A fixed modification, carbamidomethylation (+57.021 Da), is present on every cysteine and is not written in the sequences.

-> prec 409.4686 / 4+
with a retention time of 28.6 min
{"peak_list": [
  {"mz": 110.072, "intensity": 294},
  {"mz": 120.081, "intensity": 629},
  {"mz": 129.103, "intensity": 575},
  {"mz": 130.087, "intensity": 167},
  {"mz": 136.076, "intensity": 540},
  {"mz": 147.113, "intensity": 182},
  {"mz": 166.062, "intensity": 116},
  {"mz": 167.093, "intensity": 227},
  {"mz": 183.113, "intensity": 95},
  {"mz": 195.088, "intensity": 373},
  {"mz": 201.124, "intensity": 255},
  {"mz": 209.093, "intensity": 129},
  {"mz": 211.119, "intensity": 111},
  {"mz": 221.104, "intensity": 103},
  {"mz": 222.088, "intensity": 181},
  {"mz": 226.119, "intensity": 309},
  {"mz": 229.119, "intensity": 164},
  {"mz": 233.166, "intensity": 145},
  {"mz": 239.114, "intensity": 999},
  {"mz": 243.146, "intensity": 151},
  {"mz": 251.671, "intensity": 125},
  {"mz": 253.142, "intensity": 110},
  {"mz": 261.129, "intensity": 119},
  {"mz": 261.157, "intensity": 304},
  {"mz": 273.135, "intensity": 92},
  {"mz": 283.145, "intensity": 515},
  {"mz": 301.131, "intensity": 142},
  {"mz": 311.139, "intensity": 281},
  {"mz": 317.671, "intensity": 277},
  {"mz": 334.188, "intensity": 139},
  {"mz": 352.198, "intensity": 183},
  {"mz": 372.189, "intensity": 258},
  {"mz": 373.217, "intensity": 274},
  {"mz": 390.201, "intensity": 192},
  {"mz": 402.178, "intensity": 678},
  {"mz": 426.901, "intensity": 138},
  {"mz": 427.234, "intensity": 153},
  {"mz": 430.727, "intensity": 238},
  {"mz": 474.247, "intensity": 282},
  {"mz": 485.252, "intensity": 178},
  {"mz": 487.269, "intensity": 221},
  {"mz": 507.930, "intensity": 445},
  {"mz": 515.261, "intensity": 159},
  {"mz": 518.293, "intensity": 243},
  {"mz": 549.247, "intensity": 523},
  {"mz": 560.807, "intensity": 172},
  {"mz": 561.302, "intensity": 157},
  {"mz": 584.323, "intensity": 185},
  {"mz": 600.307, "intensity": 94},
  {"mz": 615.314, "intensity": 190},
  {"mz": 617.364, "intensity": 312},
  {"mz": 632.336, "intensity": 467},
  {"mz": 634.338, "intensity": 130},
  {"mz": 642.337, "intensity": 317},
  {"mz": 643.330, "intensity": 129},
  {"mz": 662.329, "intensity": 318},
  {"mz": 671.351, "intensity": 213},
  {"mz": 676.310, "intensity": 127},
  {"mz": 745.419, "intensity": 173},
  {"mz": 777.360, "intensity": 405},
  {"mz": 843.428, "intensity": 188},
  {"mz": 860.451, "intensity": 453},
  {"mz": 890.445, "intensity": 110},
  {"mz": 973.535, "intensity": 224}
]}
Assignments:
y3: 390.201
y4: 518.293
y5: 632.336
y6: 745.419
y6++: 373.217
y7: 860.451
y7++: 430.727
y8: 973.535
y8++: 487.269
y9++: 560.807
y10++: 642.337
y11+++: 474.247
y12+++: 507.930
b3: 352.198
b4: 515.261
b5: 662.329
b7: 890.445
y3-H2O: 372.189
y5-NH3: 615.314
y7-NH3: 843.428
b3-H2O: 334.188
a5: 634.338
int ID-CO: 201.124
int TH-CO: 211.119
int TH-H2O: 221.104
int ID: 229.119
int TH: 239.114
int NK: 243.146
int HY-CO: 273.135
int YF-CO: 283.145
int HY: 301.131
int YF: 311.139
int THY: 402.178
int THYF: 549.247
Imm-H: 110.072
Imm-F: 120.081
Imm-Y: 136.076
Proposed sequence: ITHYFIDLNKKEN - firm
Source protein: Phytanoyl-CoA hydroxylase-interacting protein-like (PHYHIPL, Q96FC7)
Location: 80-92
Protein's organism: Homo sapiens
Order taken from the database: K11-N13

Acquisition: The biological source of the sample is Homo sapiens. Tandem mass spectra were obtained by HCD.